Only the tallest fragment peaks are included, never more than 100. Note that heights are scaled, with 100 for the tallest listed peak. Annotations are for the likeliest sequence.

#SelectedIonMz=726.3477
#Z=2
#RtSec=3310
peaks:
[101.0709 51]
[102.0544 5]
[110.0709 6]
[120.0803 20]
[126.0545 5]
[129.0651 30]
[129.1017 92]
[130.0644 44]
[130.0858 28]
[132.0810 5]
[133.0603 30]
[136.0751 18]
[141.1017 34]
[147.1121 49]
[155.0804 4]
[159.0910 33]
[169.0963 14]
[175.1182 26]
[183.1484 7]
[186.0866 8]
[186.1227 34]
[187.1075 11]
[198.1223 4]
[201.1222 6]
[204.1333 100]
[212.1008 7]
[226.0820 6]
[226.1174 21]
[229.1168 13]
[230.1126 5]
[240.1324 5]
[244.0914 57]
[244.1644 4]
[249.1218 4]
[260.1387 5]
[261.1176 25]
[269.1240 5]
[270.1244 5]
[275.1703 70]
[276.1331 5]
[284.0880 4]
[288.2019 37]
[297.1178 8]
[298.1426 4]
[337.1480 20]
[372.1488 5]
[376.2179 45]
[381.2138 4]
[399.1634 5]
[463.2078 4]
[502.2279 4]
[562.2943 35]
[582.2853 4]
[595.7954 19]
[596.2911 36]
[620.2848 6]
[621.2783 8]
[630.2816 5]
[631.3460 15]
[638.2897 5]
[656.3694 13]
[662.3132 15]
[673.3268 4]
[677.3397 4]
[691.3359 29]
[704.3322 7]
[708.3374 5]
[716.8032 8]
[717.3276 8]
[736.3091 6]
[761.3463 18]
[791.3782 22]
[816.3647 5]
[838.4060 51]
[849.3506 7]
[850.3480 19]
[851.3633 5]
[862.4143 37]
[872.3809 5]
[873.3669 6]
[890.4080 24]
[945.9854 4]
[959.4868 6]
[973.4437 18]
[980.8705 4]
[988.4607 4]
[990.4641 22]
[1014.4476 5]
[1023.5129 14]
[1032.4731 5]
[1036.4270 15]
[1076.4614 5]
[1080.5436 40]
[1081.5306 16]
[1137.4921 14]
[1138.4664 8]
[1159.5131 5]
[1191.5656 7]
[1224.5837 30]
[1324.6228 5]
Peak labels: 101.0709 a2; 102.0544 Imm-E; 120.0803 Imm-F; 129.0651 b2; 129.1017 y1-H2O; 130.0858 y1-NH3; 147.1121 y1; 159.0910 Imm-W; 186.0866 QG internal; 186.1227 y2-H2O; 187.1075 y2-NH3; 204.1333 y2; 212.1008 TAG-H2O internal; 226.0820 b3-H2O; 230.1126 TAG internal; 244.0914 b3; 275.1703 y3; 372.1488 b4; 376.2179 y4; 562.2943 y5; 595.7954 y10-H2O++; 596.2911 y10-NH3++; 662.3132 y11++; 673.3268 y6-H2O; 691.3359 y6; 761.3463 b7; 838.4060 y7; 872.3809 b8-H2O; 873.3669 b8-NH3; 1023.5129 y8; 1076.4614 b9; 1080.5436 y9; 1159.5131 b10-H2O; 1191.5656 y10-NH3
Potential peptides:
1) GADQGK(+57.02)FEWTAGK (very likely, 90%)
PTMs: carbamidomethylation on K6
Calculated mass: 1450.6841 Da
Precursor error: -2.2 ppm
Observed mass: 1450.681 Da

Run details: The sample was sourced from Mytilus edulis. Conditions of this sample: material: digestive gland mitochondria; extract: phosphoprotein enrichment; treatment: hypoxia-reoxygenation (10 min anoxia, 15 min reoxygenation). Protease: trypsin. Instrument | Q Exactive.